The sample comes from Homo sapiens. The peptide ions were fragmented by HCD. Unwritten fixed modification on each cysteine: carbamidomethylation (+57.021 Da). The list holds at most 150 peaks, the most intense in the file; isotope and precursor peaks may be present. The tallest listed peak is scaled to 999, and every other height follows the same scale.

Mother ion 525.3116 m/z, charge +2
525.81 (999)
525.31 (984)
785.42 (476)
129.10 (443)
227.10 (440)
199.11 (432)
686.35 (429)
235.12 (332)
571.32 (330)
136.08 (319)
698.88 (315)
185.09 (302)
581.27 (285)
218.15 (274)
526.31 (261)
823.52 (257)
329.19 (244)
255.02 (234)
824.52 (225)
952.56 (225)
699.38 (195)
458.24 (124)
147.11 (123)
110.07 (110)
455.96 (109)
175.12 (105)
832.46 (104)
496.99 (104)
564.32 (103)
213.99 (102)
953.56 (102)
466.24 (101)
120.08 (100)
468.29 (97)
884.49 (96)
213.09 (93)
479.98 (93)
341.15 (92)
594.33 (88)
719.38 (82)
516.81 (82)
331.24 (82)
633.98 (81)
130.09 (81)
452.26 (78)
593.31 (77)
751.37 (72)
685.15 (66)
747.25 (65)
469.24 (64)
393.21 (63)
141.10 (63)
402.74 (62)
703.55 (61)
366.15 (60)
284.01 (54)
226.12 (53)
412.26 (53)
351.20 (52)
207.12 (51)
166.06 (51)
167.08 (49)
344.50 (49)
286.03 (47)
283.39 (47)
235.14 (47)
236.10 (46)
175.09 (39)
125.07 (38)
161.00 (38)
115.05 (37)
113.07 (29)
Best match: PENKLHLAK
Probability correct: 99%
Other contenders: none
Modifications: none | Molecular formula: C47H80N14O13 | Precursor mass error: +5.4 ppm | Matched intensity: 52% | Backbone bonds with an ion: 8 of 8 | Protein: Bifunctional 3'-phosphoadenosine 5'-phosphosulfate synthase 1 (PAPSS1, O43252) | Organism: Homo sapiens | Precursor neutral mass: 1048.609 Da
Interpreted peaks: 110.07 (immonium H), 129.10 (y1-H2O), 130.09 (y1-NH3), 147.11 (y1), 199.11 (a2), 218.15 (y2), 226.12 (b4-H2O++), 227.10 (b2), 235.12 (b4++), 331.24 (y3), 341.15 (b3), 412.26 (y7++), 452.26 (b8++), 468.29 (y4), 469.24 (b4), 516.81 (precursor-NH3++), 525.31 (precursor++), 525.81 (precursor++ isotope), 526.31 (precursor++ 2nd isotope), 564.32 (b5-H2O), 719.38 (b6), 823.52 (y7), 824.52 (y7 isotope), 832.46 (b7), 952.56 (y8), 953.56 (y8 isotope)